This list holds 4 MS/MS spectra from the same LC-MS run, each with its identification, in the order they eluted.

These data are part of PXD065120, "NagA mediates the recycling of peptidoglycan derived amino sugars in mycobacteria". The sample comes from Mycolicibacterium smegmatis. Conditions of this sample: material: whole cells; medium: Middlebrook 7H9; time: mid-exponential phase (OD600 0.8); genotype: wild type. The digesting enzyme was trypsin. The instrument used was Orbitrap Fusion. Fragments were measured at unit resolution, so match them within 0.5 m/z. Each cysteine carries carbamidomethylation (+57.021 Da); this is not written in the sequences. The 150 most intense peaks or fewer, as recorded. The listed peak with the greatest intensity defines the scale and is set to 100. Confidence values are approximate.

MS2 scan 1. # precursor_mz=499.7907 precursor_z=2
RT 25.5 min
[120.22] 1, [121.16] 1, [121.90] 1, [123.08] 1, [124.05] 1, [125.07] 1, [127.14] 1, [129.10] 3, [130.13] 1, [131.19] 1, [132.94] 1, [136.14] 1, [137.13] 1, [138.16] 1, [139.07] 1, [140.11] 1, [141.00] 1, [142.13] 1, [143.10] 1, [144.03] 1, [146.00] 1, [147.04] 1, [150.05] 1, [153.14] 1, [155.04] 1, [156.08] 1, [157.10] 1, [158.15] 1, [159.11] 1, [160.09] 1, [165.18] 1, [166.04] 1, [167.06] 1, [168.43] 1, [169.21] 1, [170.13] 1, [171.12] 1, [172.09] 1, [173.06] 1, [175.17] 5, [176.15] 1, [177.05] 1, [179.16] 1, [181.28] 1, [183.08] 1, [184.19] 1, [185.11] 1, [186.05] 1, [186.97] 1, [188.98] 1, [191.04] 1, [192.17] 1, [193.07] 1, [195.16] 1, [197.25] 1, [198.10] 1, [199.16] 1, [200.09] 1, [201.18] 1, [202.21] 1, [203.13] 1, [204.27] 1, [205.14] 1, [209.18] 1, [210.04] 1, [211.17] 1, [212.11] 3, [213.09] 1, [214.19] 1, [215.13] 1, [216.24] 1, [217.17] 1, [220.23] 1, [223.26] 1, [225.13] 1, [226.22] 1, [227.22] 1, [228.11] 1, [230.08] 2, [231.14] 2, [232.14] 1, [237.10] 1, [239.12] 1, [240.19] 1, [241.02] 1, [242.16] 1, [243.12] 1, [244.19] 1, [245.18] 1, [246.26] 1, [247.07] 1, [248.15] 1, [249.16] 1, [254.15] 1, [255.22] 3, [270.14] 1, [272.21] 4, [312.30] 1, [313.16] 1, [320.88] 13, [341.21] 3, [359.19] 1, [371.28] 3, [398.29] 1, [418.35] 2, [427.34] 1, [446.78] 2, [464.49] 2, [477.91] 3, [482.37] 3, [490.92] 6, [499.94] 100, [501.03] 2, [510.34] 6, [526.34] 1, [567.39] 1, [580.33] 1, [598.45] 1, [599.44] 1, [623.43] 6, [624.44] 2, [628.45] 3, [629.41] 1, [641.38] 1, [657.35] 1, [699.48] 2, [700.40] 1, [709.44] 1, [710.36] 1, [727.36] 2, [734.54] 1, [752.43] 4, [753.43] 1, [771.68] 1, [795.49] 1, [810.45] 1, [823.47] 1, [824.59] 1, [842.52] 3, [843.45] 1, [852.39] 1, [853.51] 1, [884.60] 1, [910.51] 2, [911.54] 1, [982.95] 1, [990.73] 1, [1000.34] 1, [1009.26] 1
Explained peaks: 129.10 is b2, 157.10 is y1-H2O, 158.15 is y1-NH3, 175.17 is y1, 202.21 is a3, 212.11 is b3-H2O, 230.08 is b3, 254.15 is y2-H2O, 255.22 is y2-NH3, 272.21 is y2, 320.88 is y5++, 341.21 is b4-H2O, 359.19 is b4, 371.28 is y3, 464.49 is y8++, 490.92 is parent-H2O++, 510.34 is y4-NH3, 623.43 is y5-NH3, 624.44 is y5-NH3 isotope, 628.45 is b6, 629.41 is b6 isotope, 699.48 is a7, 709.44 is b7-H2O, 710.36 is b7-H2O isotope, 727.36 is b7, 752.43 is y6-NH3, 753.43 is y6-NH3 isotope, 824.59 is b8, 853.51 is y7-NH3, 910.51 is y8-NH3, 911.54 is y8-NH3 isotope
Proposed peptide: AGTEIRVPR (0.99)
Formula: C42H75N15O13 | Share of listed intensity explained: 35% | From protein: Fatty acid synthase (MSMEI_4637, I7GCU8)

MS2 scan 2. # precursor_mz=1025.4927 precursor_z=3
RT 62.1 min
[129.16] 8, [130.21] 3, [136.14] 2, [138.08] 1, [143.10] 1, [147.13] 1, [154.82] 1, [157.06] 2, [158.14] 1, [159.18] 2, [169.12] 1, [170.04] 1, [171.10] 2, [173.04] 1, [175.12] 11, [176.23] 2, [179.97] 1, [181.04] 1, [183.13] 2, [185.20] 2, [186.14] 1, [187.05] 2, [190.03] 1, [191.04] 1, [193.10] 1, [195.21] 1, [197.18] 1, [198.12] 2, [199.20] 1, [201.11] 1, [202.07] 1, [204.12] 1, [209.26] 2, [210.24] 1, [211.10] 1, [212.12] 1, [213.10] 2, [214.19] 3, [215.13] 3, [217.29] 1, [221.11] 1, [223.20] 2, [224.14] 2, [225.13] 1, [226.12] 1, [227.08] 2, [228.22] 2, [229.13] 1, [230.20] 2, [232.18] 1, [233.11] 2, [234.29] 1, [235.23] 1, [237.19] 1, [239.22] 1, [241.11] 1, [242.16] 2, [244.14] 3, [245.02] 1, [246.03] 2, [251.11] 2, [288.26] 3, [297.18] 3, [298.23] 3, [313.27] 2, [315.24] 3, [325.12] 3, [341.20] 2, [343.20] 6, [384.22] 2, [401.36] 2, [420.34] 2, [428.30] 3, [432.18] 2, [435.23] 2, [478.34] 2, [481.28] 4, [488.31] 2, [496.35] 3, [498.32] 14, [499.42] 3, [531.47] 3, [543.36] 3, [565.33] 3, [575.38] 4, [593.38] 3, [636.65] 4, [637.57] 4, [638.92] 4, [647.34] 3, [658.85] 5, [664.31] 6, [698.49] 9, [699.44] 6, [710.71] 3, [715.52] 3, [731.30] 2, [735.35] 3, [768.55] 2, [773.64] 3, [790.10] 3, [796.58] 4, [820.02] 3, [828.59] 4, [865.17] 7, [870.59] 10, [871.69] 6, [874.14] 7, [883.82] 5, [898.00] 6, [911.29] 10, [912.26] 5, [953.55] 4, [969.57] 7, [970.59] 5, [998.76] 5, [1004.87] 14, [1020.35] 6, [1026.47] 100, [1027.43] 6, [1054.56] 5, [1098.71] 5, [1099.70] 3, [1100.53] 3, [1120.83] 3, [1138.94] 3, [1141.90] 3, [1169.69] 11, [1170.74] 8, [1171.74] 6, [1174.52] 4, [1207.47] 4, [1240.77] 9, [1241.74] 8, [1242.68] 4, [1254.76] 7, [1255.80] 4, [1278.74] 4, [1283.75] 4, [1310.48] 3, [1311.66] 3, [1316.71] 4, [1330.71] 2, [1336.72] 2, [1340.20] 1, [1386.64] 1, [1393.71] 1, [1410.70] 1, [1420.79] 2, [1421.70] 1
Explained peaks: 136.14 is immonium Y, 159.18 is a2, 169.12 is b2-H2O, 175.12 is y1, 187.05 is b2, 226.12 is b3-H2O, 244.14 is b3, 288.26 is y2, 297.18 is b6++, 315.24 is a4, 343.20 is b4, 401.36 is y3, 428.30 is a5, 498.32 is y4, 499.42 is y4 isotope, 565.33 is a6, 593.38 is b6, 664.31 is b7, 698.49 is y6, 735.35 is b8, 828.59 is b16++, 870.59 is y8, 871.69 is y8 isotope, 874.14 is y24+++, 953.55 is b18++, 969.57 is y9, 970.59 is y9 isotope, 1098.71 is y10, 1099.70 is y10 isotope, 1169.69 is y11
Proposed peptide: EGGVLHAATDHM(ox)GYAEHIAEVGDAEPLLR (0.99)
Formula: C132H204N38O45S | Share of listed intensity explained: 25% | From protein: tRNA (guanine-N(7)-)-methyltransferase (trmB, I7G1F8)

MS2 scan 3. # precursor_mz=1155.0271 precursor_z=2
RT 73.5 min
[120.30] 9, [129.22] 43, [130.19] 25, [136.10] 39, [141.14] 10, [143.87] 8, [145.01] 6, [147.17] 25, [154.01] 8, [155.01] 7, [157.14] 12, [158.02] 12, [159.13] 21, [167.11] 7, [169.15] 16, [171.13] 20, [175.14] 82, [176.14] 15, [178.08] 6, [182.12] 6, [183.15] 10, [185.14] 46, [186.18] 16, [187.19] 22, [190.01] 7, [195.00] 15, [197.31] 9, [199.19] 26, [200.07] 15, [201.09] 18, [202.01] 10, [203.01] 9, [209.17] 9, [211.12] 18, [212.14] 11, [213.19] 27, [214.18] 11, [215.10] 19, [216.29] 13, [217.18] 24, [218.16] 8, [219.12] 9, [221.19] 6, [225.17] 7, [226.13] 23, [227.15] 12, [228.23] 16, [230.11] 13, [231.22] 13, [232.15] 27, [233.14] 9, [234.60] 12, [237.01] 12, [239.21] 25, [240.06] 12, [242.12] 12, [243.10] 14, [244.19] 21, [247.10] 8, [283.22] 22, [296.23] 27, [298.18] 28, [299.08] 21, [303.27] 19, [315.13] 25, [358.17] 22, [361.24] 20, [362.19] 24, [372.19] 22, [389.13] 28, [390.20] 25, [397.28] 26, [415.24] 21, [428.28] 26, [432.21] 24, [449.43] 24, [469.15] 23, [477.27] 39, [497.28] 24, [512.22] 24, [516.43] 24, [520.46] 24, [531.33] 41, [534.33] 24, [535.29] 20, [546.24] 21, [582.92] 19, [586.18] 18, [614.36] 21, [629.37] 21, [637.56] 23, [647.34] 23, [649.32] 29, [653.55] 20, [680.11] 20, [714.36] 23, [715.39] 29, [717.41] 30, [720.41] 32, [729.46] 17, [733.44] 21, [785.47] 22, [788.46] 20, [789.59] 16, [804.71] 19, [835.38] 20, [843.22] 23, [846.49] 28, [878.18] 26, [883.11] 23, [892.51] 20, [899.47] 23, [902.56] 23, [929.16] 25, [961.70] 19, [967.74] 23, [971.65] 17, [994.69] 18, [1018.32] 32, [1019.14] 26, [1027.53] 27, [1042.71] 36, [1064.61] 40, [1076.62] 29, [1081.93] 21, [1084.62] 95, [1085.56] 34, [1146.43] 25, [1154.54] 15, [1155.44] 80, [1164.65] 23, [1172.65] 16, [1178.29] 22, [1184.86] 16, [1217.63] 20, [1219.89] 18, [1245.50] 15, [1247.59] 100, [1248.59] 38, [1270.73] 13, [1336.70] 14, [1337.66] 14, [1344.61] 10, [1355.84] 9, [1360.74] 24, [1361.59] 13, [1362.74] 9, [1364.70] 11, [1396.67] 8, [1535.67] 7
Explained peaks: 136.10 is immonium Y, 157.14 is y1-H2O, 159.13 is immonium W, 171.13 is a2, 175.14 is y1, 182.12 is b2-NH3, 199.19 is b2, 232.15 is y2, 296.23 is b3-H2O, 303.27 is y3, 397.28 is b4-H2O, 415.24 is b4, 477.27 is y5, 720.41 is y7, 1027.53 is y10, 1084.62 is y11, 1085.56 is y11 isotope, 1247.59 is y12, 1248.59 is y12 isotope, 1360.74 is y13, 1361.59 is y13 isotope
Proposed peptide: VVDTYGNEAIYGGSYGWSSAGR (0.99)
Formula: C102H145N27O35 | Share of listed intensity explained: 23% | From protein: Biotin sulfoxide reductase bisC (Molybdopterin oxidoreductase) (bisC, I7G9A9)

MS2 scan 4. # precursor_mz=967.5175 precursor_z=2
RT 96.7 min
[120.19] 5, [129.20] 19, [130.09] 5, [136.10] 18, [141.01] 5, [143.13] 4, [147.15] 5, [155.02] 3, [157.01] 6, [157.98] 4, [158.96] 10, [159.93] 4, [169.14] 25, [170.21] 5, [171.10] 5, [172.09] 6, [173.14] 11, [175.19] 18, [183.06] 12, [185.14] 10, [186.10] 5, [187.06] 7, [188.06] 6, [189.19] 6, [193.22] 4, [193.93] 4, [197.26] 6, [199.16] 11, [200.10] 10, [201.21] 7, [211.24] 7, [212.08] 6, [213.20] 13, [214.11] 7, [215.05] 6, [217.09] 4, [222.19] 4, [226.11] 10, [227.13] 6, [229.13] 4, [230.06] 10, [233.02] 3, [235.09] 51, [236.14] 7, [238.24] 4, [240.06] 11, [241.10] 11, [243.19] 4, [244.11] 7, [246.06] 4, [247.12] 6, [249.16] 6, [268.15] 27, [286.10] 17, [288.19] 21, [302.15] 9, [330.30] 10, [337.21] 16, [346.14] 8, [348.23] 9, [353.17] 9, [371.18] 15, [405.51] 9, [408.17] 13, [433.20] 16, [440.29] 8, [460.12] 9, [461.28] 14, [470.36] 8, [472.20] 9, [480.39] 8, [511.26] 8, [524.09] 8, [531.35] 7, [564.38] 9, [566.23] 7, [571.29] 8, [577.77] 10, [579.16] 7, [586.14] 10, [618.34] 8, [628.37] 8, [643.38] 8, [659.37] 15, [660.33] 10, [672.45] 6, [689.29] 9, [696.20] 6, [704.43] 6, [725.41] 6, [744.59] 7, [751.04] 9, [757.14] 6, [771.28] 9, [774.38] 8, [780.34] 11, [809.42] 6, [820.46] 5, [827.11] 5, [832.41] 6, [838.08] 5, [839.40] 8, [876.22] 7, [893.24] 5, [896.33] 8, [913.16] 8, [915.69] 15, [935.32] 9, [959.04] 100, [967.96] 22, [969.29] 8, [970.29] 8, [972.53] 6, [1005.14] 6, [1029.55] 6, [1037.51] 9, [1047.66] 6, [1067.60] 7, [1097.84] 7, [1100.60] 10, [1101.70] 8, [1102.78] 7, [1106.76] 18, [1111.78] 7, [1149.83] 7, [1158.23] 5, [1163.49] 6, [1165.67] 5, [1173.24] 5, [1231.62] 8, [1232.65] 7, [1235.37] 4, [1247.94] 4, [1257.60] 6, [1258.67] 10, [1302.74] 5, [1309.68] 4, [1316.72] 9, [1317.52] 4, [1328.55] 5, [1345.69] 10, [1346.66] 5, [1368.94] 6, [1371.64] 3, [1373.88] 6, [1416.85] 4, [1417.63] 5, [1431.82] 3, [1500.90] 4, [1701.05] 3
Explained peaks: 157.01 is y1-H2O, 175.19 is y1, 217.09 is b2-H2O, 235.09 is b2, 288.19 is b3-H2O, 346.14 is y3, 433.20 is y4, 571.29 is b6-H2O, 659.37 is y6, 774.38 is y7, 1047.66 is b11, 1100.60 is y11, 1101.70 is y11 isotope, 1231.62 is y12, 1232.65 is y12 isotope, 1257.60 is b13-H2O, 1258.67 is b13-NH3, 1345.69 is y13, 1346.66 is y13 isotope, 1371.64 is b14-NH3, 1416.85 is y14
Proposed peptide: HPAVLANMAAALDIISNGR (0.99)
Formula: C83H140N26O25S | Share of listed intensity explained: 17%